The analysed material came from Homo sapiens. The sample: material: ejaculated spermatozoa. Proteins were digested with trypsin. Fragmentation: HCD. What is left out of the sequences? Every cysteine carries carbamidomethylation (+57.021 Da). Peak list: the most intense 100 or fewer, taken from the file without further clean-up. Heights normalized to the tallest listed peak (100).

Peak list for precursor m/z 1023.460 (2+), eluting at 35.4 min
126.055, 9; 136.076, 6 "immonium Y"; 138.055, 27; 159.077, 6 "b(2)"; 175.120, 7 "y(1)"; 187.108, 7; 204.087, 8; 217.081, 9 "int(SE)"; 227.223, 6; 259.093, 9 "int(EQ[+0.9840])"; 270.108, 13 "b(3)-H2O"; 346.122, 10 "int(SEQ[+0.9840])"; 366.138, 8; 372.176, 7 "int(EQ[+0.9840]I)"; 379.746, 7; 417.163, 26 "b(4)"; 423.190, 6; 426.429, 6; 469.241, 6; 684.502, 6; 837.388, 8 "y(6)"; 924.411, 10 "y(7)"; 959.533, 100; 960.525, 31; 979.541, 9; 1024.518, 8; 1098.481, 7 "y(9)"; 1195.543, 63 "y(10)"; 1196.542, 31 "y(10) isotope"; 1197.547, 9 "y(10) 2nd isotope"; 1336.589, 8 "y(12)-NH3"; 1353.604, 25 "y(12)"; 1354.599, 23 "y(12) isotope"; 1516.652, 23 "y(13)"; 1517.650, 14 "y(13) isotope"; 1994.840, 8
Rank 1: ASEQ[+0.9840]IYGTPSSSPYECLR (prob. 99%)
Modified residues: deamidation on Q4 | Share of listed intensity explained: 56% | From protein: Dynactin subunit 1 (DCTN1, Q14203) | Position in protein: 873-890 | Protein's organism: Homo sapiens | Stretches of unproven order: A1-S2, E3-Q4, G7-T8, P13-L17